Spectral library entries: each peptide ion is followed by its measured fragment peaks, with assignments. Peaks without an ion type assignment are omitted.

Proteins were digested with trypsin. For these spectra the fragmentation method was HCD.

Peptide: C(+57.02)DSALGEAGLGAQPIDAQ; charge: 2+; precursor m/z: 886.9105
130.050, 29 [y1-NH3]
133.043, 12 [a1]
147.077, 69 [y1]
159.077, 6 [internal SA]
183.149, 36 [internal PI-CO]
187.071, 11 [internal GE]
201.087, 5 [y2-NH3]
211.145, 17 [internal PI]
218.114, 22 [y2]
229.119, 7 [internal ID]
242.150, 6 [internal ALG]
257.124, 7 [internal GAQ]
274.104, 5 [internal DSA]
276.065, 20 [b2]
299.171, 7 [internal AGLG]
300.155, 6 [internal LGE]
315.131, 8 [y3-H2O]
326.172, 68 [internal PID]
333.141, 17 [y3]
339.203, 6 [internal QPI]
345.086, 13 [b3-H2O]
363.097, 19 [b3]
370.211, 8 [internal LGAQ]
387.187, 6 [internal DSAL]
397.209, 46 [internal PIDA]
416.125, 19 [b4-H2O]
428.213, 8 [y4-H2O]
434.135, 18 [b4]
454.231, 5 [internal QPID]
519.225, 8 [a5]
525.265, 19 [y5-H2O]
529.204, 6 [b5-H2O]
543.279, 100 [y5]
547.222, 9 [b5]
653.325, 11 [y6-H2O]
671.340, 6 [y6]
733.285, 9 [b7]
786.317, 7 [b8-H2O]
843.331, 8 [b9-H2O]
861.336, 14 [b9]
974.426, 7 [b10]
1031.443, 6 [b11]
1102.493, 5 [b12]
1212.534, 5 [b13-H2O]
1230.546, 6 [b13]
Reliability: confident

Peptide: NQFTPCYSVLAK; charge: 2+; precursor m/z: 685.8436
101.071, 18 [imm. Q]
120.081, 35 [imm. F]
129.102, 14 [y1-H2O]
130.087, 11 [y1-NH3]
136.076, 21 [imm. Y]
147.113, 19 [y1]
201.123, 8 [y2-NH3]
215.115, 8 [a2]
218.150, 18 [y2]
226.082, 68 [b2-NH3]
243.109, 100 [b2]
331.235, 18 [y3]
364.132, 21 [internal PCY]
373.150, 14 [b3-NH3]
390.177, 35 [b3]
440.734, 12 [y8²⁺]
451.165, 17 [internal PCYS]
517.335, 10 [y5]
550.232, 11 [internal PCYSV]
663.321, 11 [internal PCYSVL]
680.400, 7 [y6]
783.407, 7 [y7]
880.460, 79 [y8]
981.508, 29 [y9]
1128.577, 31 [y10]
Reliability: confident

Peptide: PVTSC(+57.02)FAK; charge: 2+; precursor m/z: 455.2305
70.066, 100 [imm. P]
72.082, 19 [imm. V]
84.081, 12 [imm. K-NH3]
120.081, 51 [imm. F]
129.102, 16 [y1-H2O]
130.087, 9 [y1-NH3]
133.043, 6 [imm. C(cam)]
147.113, 15 [y1]
169.134, 60 [a2]
189.088, 2 [internal TS]
197.129, 14 [b2]
201.124, 21 [y2-NH3]
218.150, 4 [y2]
248.070, 2 [internal SC(+57.02)]
298.177, 3 [b3]
308.105, 2 [internal C(+57.02)F]
331.107, 2 [internal TSC(+57.02)-H2O]
349.118, 3 [internal TSC(+57.02)]
365.219, 5 [y3]
395.137, 2 [internal SC(+57.02)F]
525.248, 3 [y4]
612.281, 4 [y5]
713.329, 29 [y6]
812.396, 8 [y7]
Reliability: confident

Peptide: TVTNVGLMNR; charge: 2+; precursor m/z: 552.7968
86.097, 64 [imm. L/I]
87.056, 9 [imm. N]
104.054, 6 [imm. M]
112.087, 5 [imm. R-NH3]
158.092, 6 [y1-NH3]
173.129, 100 [a2]
175.119, 23 [y1]
183.113, 7 [b2-H2O]
201.124, 30 [b2]
216.098, 25 [internal TN]
398.203, 4 [b4-H2O]
420.202, 9 [y3]
533.286, 6 [y4]
590.309, 47 [y5]
689.376, 8 [y6]
803.419, 11 [y7]
887.440, 5 [y8-NH3]
904.466, 43 [y8]
Reliability: confident

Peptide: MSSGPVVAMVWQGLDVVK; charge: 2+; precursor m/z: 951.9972
143.118, 11 [internal VA-CO]
147.113, 18 [y1]
155.082, 13 [internal GP]
159.092, 13 [imm. W]
169.134, 55 [internal PV-CO]
171.113, 19 [internal VA]
197.129, 32 [internal PV]
254.150, 23 [internal GPV]
286.140, 24 [internal GLD]
288.102, 10 [b3-H2O]
296.197, 19 [internal PVV]
302.153, 11 [internal VAM]
315.145, 16 [internal WQ]
341.182, 19 [internal SGPV]
345.252, 12 [y3]
353.221, 15 [internal GPVV]
367.234, 20 [internal PVVA]
385.209, 12 [internal GLDV]
460.277, 13 [y4]
531.259, 17 [a6]
541.242, 16 [b6-H2O]
559.254, 12 [b6]
630.388, 45 [y6]
640.317, 12 [b7-H2O]
741.415, 11 [y7-NH3]
758.441, 15 [y7]
944.521, 69 [y8]
1043.590, 35 [y9]
1174.629, 61 [y10]
1228.644, 10 [y11-NH3]
1245.671, 100 [y11]
1344.736, 53 [y12]
1540.856, 23 [y14]
Reliability: confident